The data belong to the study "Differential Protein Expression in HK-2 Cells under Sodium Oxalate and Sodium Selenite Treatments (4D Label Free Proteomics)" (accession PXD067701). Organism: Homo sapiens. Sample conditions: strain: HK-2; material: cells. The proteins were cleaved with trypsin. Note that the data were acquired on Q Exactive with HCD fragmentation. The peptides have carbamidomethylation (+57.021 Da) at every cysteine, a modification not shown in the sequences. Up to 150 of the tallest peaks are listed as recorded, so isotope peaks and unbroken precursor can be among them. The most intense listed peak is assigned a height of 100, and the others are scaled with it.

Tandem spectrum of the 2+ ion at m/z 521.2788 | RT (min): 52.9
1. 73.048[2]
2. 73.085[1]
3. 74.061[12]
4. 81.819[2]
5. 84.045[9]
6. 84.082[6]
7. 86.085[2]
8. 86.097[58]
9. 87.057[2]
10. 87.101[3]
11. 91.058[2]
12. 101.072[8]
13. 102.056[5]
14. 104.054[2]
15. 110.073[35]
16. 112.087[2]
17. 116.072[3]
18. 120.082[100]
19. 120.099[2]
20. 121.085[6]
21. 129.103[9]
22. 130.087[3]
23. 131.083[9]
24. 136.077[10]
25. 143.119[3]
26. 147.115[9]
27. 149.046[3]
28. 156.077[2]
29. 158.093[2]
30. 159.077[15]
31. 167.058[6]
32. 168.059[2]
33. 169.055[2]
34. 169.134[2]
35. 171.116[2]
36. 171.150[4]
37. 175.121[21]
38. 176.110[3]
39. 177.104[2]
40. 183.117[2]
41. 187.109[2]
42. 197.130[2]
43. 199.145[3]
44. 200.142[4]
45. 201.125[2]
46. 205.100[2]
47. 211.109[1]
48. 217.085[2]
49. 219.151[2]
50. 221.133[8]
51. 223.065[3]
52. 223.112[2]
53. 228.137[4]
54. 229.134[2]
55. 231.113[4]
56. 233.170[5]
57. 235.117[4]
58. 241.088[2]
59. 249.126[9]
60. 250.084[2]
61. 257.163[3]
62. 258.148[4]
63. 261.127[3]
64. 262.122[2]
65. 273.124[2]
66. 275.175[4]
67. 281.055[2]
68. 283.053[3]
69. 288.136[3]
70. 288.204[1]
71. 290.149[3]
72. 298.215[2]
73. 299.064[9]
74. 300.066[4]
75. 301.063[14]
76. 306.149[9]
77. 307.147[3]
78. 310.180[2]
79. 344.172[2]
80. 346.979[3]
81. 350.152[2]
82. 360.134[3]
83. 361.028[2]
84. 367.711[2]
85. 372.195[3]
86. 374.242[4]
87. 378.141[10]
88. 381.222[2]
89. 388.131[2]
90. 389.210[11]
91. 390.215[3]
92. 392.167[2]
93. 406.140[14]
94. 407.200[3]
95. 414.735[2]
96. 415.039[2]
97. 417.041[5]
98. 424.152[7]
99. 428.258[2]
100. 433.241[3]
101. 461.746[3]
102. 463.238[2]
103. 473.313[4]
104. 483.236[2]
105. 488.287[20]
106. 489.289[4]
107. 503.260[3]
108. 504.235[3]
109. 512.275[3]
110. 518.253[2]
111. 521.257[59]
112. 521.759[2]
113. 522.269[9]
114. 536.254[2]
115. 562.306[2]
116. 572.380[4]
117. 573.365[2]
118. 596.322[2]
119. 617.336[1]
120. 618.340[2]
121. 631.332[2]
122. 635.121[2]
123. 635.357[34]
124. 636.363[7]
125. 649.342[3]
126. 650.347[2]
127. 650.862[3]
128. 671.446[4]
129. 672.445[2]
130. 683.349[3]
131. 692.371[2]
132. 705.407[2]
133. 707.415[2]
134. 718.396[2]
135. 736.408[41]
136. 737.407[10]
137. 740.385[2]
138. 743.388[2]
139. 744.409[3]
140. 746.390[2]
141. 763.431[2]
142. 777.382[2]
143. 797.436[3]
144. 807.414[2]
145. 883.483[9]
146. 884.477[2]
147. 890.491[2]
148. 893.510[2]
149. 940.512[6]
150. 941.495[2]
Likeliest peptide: TGFTFVVDR (0.99)
Mods: none | Molecular formula: C48H72N12O14 | Precursor mass error: +13.4 ppm | Intensity explained: 43% | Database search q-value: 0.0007 | Protein: Lysocardiolipin acyltransferase 1 (LCLAT1, Q6UWP7) | Protein positions: 236-244 | Protein's organism: Homo sapiens | Specificity: one end was not made by the enzyme | Stretches of unproven order: none
Interpreted peaks: {"74.061": "a1", "112.087": "immonium R-NH3", "120.082": "immonium F", "121.085": "immonium F iso1", "131.083": "a2", "158.093": "y1-NH3", "159.077": "b2", "171.150": "VV-CO internal", "175.121": "y1", "177.104": "GF-CO internal", "199.145": "VV internal", "205.100": "GF internal", "221.133": "FT-CO internal", "231.113": "FT-H2O internal", "249.126": "FT internal", "273.124": "y2-NH3", "288.136": "b3-H2O", "290.149": "y2", "306.149": "b3", "372.195": "y3-NH3", "389.210": "y3", "390.215": "y3 iso1", "407.200": "b4", "433.241": "y7-H2O 2+", "461.746": "y8-H2O 2+", "488.287": "y4", "489.289": "y4 iso1", "512.275": "parent-H2O 2+", "536.254": "b5-H2O", "617.336": "y5-H2O", "618.340": "y5-NH3", "635.357": "y5", "636.363": "y5 iso1", "718.396": "y6-H2O", "736.408": "y6", "737.407": "y6 iso1", "883.483": "y7", "940.512": "y8"}